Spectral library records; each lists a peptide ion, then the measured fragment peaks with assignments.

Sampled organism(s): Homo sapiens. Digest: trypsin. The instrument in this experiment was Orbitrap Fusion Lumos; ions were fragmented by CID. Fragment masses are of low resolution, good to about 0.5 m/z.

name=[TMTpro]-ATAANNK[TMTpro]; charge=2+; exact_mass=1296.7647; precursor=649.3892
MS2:
230.20   6
232.30   5
244.29   2
305.25   12
321.04   2
348.26   5 = a1
369.17   4
376.17   20 = b1
377.07   4 = b1 isotope
388.26   10
406.22   5
420.31   4
449.25   9 = a2
451.32   23 = y1
457.30   5
477.22   7 = b2
490.22   3
493.25   2
520.36   21 = a3
521.32   28
522.24   3
530.28   3 = b3-H2O
538.28   4
548.31   21 = b3
549.29   9 = b3 isotope
552.35   3
561.28   2
564.09   3
565.18   8
569.22   4
571.84   2
574.36   3
579.31   4
583.31   4
585.35   8
587.23   3
600.87   3
605.60   4
609.81   3
616.46   7
617.64   12
618.43   7
619.39   22 = b4
620.41   3 = b4 isotope
621.33   8
623.28   2
624.36   3
628.04   8
631.30   27
632.14   6
640.63   100 = p-H2O++
641.60   17
671.12   2
679.29   17 = y3
696.15   5
720.31   4
733.32   5
750.59   18
761.36   3
777.57   4
778.48   10
791.29   3
805.63   3
821.46   15 = y5
822.64   3 = y5 isotope
847.43   15 = b6
848.45   12
892.97   5
905.60   3
906.22   4
922.53   56 = y6
923.57   6 = y6 isotope
993.57   8
994.60   9
1053.42   2
1066.58   10
1067.49   4
1068.59   11
1069.56   11
1093.39   3
1118.38   4
1120.60   2
1121.50   5
1122.58   2
1123.70   3
1124.58   7
1125.71   9
1126.70   5
1136.62   15
1137.57   72
1138.64   68
1139.56   12
1140.62   12
1141.65   52
1142.61   34
1143.58   93
1144.61   21
1170.52   5
1171.63   3
1172.61   5
//
Confidence: 99%

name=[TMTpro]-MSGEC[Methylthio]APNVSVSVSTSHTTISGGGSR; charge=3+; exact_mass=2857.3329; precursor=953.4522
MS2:
380.17   9
433.23   5 = y5
436.20   6 = b1
451.11   4
465.31   4
479.28   4
520.24   19 = y6
521.22   6 = y6 isotope
562.18   4
566.28   4
570.85   5
620.48   48 = b9++
621.35   7
624.50   8 = y13++
633.27   7 = y7
646.48   4
654.70   5
655.37   9
664.04   6
704.79   9
708.83   9 = y15-NH3++ or y15-H2O++
709.48   6
717.57   9 = y15++ or y22+++
734.31   14 = y8
735.30   5 = y8 isotope
757.80   4
797.55   4
810.34   7 = y17++
835.49   23 = y9
836.41   14 = y9 isotope
858.37   10 = b5
859.32   4 = b5 isotope
860.25   4
901.31   5 = a6
927.65   4
928.28   5
929.36   100 = b6
930.34   41 = b6 isotope
931.39   14
935.96   4
941.69   13
965.63   9 = y20++
972.43   17 = y10
973.44   10 = y10 isotope
999.00   4
1003.72   11
1012.66   7 = b17++
1041.43   5 = y11-H2O
1059.45   22 = y11
1060.46   9 = y11 isotope
1063.28   11 = b18++
1064.06   5
1104.67   5
1113.69   5 = b19++
1140.40   12 = b8
1141.47   9 = b8 isotope
1142.45   4
1148.24   5
1160.63   27 = y12
1161.48   21 = y12 isotope
1162.44   6
1169.25   9
1170.41   9
1205.19   5
1211.63   7
1212.60   16
1213.91   9 = b21++
1214.73   6
1229.57   7 = y13-H2O
1230.53   4
1239.53   15 = b9
1240.48   7 = b9 isotope
1241.48   4
1247.55   45 = y13
1248.54   28 = y13 isotope
1249.52   11
1309.55   4 = b10-NH3
1326.50   4 = b10
1342.88   6
1343.80   4
1346.61   10 = y14
1347.67   7 = y14 isotope
1349.76   9
1350.81   10
1351.77   9
1352.68   12
1407.68   4 = b11-H2O
1415.63   4 = y15-H2O
1416.66   5 = y15-NH3
1425.71   7 = b11
1426.63   4 = b11 isotope
1433.62   30 = y15
1434.68   23 = y15 isotope
1435.66   6
1513.63   4
1532.82   7 = y16
1533.62   5
1593.87   4
1619.72   5 = y17
1620.75   8
//
Confidence: 99%

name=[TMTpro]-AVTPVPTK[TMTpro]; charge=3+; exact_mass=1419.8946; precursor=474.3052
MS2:
315.34   1
316.27   20
325.26   100 = y3++
328.24   3 = b4-H2O++
337.27   7 = b4++
349.27   1
371.86   2
372.90   3
374.48   1
384.46   2
386.83   31 = b5++
414.21   1
423.39   7 = y5++
435.36   3 = b6++
439.25   1
441.30   2
451.32   4 = y1
452.37   2
456.29   6
457.24   2
459.44   1
462.41   2
465.39   9
468.35   57 = p-H2O+++
485.85   2 = b7++
552.33   2
576.34   6 = b3
578.99   1
580.62   1
631.37   1
649.42   19 = y3
650.36   4 = y3 isotope
771.44   2
772.46   48 = b5
773.42   13 = b5 isotope
774.38   1
792.44   1
//
Confidence: 98%

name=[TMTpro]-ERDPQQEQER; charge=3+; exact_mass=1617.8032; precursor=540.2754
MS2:
175.12   10 = y1
295.67   6
317.29   15
335.99   8
352.50   4
353.20   87 = b3++
353.80   22
388.25   5
392.87   5
432.25   14 = y3
434.28   10 = b1
448.51   4
449.28   8
450.50   9
451.43   6
457.59   11 = y7++ or b5-NH3++
458.37   6
465.75   8 = b5++
474.62   5
476.34   16
483.33   4
487.30   6
491.37   8
494.51   6
495.90   7
498.10   5
499.49   5
500.38   5
501.09   5
502.12   11
503.28   5
504.28   6
505.43   4
506.30   4
507.28   19
508.03   10
508.93   7
510.16   8
511.29   7
513.18   4
513.98   6
515.16   9 = y8++
516.13   12
517.64   5
518.84   24
519.82   15
520.54   11
521.45   9
522.31   17
523.18   11
524.12   7
525.61   29
526.49   13
527.60   5
528.37   22
529.09   10
529.71   12 = b6++
530.45   9
531.55   40
533.04   6
534.32   62 = p-H2O+++
535.13   5
545.24   7
548.34   4
549.29   6
550.29   6
551.31   5
561.32   9 = y4
573.32   4
580.50   7
593.43   12 = y9++
594.46   28 = b7++
602.55   4
608.32   5
658.53   17 = b8++
688.34   15 = b3-NH3
689.29   12
690.23   6
691.16   16
695.32   4
705.48   7 = b3
708.99   10
714.55   6
718.32   4
719.36   4
721.48   10
722.87   48 = b9++
723.49   28
724.33   8
729.68   50
730.49   65
731.68   38
732.61   100
733.48   27
744.16   9
745.00   6
745.94   9
747.00   12
914.42   58 = y7
915.41   22 = y7 isotope
//
Confidence: 99%